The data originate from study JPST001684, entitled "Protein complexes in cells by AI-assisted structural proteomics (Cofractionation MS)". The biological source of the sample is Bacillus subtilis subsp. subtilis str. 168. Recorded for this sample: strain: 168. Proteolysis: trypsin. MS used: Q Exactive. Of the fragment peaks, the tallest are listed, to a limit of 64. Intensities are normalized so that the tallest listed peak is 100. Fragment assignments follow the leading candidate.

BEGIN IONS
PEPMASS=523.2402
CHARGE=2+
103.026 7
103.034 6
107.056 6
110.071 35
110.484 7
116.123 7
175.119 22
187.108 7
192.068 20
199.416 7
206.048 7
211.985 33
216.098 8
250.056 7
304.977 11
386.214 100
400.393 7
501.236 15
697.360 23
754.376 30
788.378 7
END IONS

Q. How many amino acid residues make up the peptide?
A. Number of residues: 10.

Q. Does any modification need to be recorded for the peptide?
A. Yes, modified as follows: oxidation on M3.

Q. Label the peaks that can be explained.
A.
* 175.119 = y1
* 386.214 = y3
* 501.236 = y4
* 697.360 = y6
* 754.376 = y7

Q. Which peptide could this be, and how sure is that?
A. GSM[Oxidation]GPVDPNR
ID confidence: 99%
Alternatives: none found

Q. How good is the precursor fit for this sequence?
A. Calculation gives m/z 523.2402, hence an error of 0.0 ppm.

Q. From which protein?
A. Large ribosomal subunit protein uL3 (rplC, P42920), residues 144 to 153.